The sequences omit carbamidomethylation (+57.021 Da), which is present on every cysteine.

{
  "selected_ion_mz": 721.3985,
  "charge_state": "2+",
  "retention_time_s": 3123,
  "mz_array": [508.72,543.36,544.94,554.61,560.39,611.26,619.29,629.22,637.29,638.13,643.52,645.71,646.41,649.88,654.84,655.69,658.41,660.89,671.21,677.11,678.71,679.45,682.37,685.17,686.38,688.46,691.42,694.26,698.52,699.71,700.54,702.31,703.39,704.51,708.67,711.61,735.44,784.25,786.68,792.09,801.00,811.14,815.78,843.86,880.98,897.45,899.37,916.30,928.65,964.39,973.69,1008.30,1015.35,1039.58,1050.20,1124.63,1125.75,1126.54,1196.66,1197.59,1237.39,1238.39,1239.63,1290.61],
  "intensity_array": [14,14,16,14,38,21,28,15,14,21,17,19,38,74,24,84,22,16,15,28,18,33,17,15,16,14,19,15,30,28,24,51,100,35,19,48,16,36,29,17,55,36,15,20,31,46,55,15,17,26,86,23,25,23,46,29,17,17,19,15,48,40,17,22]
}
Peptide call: ADEVGAQIIAASALL (40%)
Precursor neutral mass: 1440.782 Da
Labelled peaks: 658.41 y7, 899.37 y9, 671.21 b7, 784.25 b8, 897.45 b9, 1039.58 b11, 1126.54 y12 or b12

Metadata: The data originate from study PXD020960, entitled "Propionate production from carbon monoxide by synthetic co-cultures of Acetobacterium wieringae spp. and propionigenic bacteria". The study covers Acetobacterium wieringae and Anaerotignum neopropionicum DSM 3847. Sample details: strain: Acetobacterium wieringae strain JM + Anaerotignum neopropionicum DSM 3847; material: cell pellet; treatment: carbon monoxide with 20 mM acetate; medium: basal medium with 1 mM formate, 0.1 g/L yeast extract, 20 mM acetate, CO/N2/CO2 (50:30:20) headspace; time: day 15; extract: SDS lysate, in-gel trypsin digest; fraction: gel slice 2. Digestion enzyme: trypsin. The instrument in this experiment was LTQ Orbitrap; ions were fragmented by CID. Fragment masses are of low resolution, good to about 0.5 m/z.